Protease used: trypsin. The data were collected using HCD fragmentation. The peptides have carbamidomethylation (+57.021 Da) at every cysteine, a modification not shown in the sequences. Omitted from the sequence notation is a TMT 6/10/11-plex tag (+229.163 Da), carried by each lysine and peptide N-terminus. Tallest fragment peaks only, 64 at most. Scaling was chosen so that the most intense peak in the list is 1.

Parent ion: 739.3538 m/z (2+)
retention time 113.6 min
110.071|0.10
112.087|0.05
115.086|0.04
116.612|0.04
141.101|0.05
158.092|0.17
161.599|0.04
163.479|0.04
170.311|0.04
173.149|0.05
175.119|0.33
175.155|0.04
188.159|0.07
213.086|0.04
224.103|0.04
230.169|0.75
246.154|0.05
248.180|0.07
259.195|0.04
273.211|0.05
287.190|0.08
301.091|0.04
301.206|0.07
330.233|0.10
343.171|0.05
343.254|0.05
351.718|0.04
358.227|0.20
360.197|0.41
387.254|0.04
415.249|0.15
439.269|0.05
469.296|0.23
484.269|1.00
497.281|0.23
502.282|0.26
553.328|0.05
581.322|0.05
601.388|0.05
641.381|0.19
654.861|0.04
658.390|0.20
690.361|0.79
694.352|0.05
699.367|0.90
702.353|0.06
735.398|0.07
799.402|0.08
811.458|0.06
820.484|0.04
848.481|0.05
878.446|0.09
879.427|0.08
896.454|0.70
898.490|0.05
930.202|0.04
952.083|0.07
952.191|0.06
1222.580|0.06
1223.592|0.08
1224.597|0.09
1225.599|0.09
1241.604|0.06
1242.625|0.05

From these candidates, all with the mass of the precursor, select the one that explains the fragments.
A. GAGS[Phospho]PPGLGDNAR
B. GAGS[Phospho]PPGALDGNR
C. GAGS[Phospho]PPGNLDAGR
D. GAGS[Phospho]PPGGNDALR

GAGS[Phospho]PPGLGDNAR, candidate A. Matched fragment ions of the b and y series: 9 for A, 7 for B, 7 for C and 7 for D.

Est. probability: 0.99
Assigned peaks:
112.087 → imm R-NH3
158.092 → y1-NH3
175.119 → y1
230.169 → tag ion
246.154 → y2
259.195 → a1
287.190 → b1
330.233 → a2
343.171 → y3-NH3
358.227 → b2
360.197 → y3
387.254 → a3
415.249 → b3
484.269 → b4-H3PO4
581.322 → b5-H3PO4
690.361 → parent-H3PO4^2+
702.353 → y7
735.398 → b7-H3PO4
799.402 → y8
848.481 → b8-H3PO4
878.446 → y9-H2O
879.427 → y9-NH3
896.454 → y9